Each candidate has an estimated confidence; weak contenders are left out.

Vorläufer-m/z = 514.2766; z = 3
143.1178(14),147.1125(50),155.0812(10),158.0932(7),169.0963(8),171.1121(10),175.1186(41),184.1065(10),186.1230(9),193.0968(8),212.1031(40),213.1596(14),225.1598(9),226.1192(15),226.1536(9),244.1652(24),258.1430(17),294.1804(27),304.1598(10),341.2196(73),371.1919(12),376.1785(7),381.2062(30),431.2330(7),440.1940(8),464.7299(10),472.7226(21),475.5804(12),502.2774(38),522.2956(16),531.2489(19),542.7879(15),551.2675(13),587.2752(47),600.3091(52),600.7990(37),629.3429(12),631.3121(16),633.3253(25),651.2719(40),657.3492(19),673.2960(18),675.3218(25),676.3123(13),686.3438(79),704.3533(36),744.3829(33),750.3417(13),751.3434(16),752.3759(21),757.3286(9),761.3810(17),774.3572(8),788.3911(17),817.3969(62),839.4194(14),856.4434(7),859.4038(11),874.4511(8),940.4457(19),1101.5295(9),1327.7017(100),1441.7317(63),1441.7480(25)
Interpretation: no reliable match

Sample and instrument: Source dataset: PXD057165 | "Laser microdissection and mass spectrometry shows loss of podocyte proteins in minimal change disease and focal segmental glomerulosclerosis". This sample is of Homo sapiens origin. Proteolysis was carried out with trypsin. The mass spectrometer was Q Exactive.